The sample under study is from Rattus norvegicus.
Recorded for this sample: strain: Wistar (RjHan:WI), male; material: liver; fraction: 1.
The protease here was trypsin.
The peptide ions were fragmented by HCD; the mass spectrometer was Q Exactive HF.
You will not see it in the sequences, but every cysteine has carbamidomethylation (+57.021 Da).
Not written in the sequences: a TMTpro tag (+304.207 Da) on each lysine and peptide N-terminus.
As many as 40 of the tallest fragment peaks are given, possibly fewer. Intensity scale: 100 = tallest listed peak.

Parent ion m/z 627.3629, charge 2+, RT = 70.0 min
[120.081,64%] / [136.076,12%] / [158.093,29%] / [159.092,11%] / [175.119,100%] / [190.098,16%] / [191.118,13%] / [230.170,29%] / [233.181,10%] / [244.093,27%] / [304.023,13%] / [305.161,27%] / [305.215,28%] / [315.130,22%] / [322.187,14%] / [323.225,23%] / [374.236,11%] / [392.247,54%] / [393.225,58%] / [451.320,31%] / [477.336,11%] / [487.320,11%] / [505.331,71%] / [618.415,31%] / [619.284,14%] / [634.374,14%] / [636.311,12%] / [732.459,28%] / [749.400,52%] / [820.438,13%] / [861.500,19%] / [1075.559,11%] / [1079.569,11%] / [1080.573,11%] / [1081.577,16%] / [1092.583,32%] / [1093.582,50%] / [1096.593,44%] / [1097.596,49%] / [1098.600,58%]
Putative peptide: SLINEAFR
Confidence: 99%
Mods: only the fixed ones | Monoisotopic mass: 1252.7100 Da | Matched intensity: 58% | Bonds covered: 7 of 7 | Species: Rattus norvegicus | Residues whose order the peaks leave open: none
Annotation: 120.08: Imm-F; 158.09: y1-NH3; 175.12: y1; 244.09: NE internal; 305.16: y2-NH3; 305.22: tag ion; 315.13: NEA internal; 322.19: y2; 392.25: b1; 393.23: y3; 477.34: a2; 487.32: b2-H2O; 505.33: b2; 618.42: b3; 619.28: y5-NH3; 636.31: y5; 732.46: b4; 749.40: y6; 861.50: b5